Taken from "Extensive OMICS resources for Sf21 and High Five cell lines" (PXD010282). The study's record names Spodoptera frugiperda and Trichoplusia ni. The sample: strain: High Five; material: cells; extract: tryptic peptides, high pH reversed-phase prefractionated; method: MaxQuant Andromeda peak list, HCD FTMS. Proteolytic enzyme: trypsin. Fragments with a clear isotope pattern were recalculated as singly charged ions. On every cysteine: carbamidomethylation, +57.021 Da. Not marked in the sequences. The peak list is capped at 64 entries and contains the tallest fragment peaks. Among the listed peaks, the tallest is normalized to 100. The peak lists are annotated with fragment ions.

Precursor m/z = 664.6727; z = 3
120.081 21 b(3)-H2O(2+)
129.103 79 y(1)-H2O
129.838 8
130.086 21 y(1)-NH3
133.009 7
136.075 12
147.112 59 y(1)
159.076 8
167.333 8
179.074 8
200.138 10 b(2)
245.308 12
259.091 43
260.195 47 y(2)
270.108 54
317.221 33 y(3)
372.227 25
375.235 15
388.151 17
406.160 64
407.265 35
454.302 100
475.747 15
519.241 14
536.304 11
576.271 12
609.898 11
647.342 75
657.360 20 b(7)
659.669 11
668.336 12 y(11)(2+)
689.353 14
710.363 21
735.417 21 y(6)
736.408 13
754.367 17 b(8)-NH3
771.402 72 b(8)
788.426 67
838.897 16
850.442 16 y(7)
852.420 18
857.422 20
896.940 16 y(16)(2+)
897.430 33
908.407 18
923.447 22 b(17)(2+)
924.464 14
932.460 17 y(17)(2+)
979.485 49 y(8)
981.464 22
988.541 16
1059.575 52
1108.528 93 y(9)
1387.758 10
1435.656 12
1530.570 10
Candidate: KAGTGIENIEEDFRN[Deamidated]GLK (confidence 98%)
Elemental formula: C85H138N24O31
Precursor mass error: +0.1 ppm
Intensity explained: 41%
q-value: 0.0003
Observed mass: 1990.996 Da
Order not fixed by the main ion series: G3-E7, F13-N15